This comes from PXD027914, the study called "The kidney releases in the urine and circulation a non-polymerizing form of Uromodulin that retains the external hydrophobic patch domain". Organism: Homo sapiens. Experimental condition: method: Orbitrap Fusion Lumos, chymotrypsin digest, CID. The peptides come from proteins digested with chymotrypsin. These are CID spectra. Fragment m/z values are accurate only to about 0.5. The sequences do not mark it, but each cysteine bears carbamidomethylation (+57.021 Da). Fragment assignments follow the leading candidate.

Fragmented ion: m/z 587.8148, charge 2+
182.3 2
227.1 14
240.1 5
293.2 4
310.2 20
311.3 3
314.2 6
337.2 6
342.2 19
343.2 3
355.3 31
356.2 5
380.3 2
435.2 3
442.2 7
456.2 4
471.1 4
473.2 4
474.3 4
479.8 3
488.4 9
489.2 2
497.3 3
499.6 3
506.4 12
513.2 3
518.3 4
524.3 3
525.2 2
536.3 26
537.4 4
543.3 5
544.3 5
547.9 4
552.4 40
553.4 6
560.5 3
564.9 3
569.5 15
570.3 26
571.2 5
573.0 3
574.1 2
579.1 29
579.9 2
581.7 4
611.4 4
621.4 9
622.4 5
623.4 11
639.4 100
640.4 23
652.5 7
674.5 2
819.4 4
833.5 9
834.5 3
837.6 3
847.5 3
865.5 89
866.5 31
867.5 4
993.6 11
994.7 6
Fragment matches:
y1+ +Y: 182.3
y2+ +K: 310.2
y4+ +PE: 536.3
y5+ +S: 623.4
y7+ +PL: 833.5
b3+ +RGQ: 342.2
b5+ +PL: 552.4
b6+ +S: 639.4
b8+ +PE: 865.5
b9+ +K: 993.6
y2-NH3+: 293.2
y4-H2O+: 518.3
b6-H2O+: 621.4
b8-H2O+: 847.5
b9-H2O++: 488.4
a3+: 314.2
a5+: 524.3
a6+: 611.4
parent-H2O++: 579.1
y4+ isotope: 537.4
b5+ isotope: 553.4
b6+ isotope: 640.4
y7+ isotope: 834.5
b8+ isotope: 866.5
b9+ isotope: 994.7
Best match: RGQPLSPEKY
Match confidence: 99%
Mods: none | Backbone bonds with an ion: 5 of 9 | From protein: Immunoglobulin heavy constant mu (IGHM, P01871) | Species: Homo sapiens | Cleavage: one end was not made by the enzyme | Order not shown by the fragments: R1-Q3, P4-L5, P7-E8